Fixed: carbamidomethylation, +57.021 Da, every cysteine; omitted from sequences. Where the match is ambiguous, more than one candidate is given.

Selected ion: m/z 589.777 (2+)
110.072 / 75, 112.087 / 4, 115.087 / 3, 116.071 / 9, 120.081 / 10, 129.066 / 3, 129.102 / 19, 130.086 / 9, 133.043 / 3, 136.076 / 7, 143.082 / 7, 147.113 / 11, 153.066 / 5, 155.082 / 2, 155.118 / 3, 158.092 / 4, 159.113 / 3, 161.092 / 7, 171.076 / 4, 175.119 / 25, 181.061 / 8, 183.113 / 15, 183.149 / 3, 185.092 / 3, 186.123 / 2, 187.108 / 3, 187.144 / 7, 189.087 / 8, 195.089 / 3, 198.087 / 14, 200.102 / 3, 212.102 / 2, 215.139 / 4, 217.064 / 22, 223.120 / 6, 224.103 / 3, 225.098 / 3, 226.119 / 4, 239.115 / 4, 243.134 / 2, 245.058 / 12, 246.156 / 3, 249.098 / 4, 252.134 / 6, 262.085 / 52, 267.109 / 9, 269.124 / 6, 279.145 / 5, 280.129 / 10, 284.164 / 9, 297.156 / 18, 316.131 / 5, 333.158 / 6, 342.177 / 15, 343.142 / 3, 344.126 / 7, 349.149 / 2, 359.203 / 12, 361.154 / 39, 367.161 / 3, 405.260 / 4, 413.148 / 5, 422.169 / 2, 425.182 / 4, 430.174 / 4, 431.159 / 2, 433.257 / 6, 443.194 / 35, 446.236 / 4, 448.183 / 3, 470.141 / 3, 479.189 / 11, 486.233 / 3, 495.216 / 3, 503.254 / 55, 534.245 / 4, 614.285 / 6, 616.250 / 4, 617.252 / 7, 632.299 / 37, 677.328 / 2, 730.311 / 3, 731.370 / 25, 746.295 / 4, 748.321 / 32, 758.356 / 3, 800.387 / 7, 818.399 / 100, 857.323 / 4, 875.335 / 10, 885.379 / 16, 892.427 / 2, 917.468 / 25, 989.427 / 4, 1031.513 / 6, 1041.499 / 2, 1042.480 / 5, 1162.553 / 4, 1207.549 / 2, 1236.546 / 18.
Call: M[+15.9949]NVSVEGSPSR
Confidence: very high, 99%
Mods: oxidation on M1
Chemical formula: C46H79N15O19S
Matched intensity: 49%
Bonds covered: 9 of 10
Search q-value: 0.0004
Protein's organism: Spodoptera frugiperda
Residues whose order the peaks leave open: P9-S10
Identified fragments: 818.399 is y8, 503.254 is y5, 262.085 is b2, 361.154 is b3, 632.299 is y6, 731.370 is y7, 175.119 is y1, 917.468 is y9, 297.156 is b3-CH4SO, 342.177 is y3-NH3, 198.087 is b2-CH4SO, 245.058 is b2-NH3, 359.203 is y3, 800.387 is y8-H2O, 344.126 is b3-NH3, 1031.513 is y10, 333.158 is a3, 614.285 is y6-H2O, 252.134 is y5²⁺, 158.092 is y1-NH3, 112.087 is immonium R-NH3, 430.174 is b4-H2O, 446.236 is y4, 187.108 is int. VS, 159.113 is int. VS-CO, 185.092 is int. SP, 486.233 is y5-NH3, 343.142 is b3-H2O, 448.183 is b4, 431.159 is b4-NH3

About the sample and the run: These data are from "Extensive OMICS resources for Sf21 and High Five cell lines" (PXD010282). Species listed for the study: Spodoptera frugiperda and Trichoplusia ni. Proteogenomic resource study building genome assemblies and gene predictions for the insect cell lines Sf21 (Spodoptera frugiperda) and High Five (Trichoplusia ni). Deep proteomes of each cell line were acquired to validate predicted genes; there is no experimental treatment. The peptides come from proteins digested with trypsin. Fragment m/z values are singly charged equivalents where a charge could be assigned, and as recorded otherwise.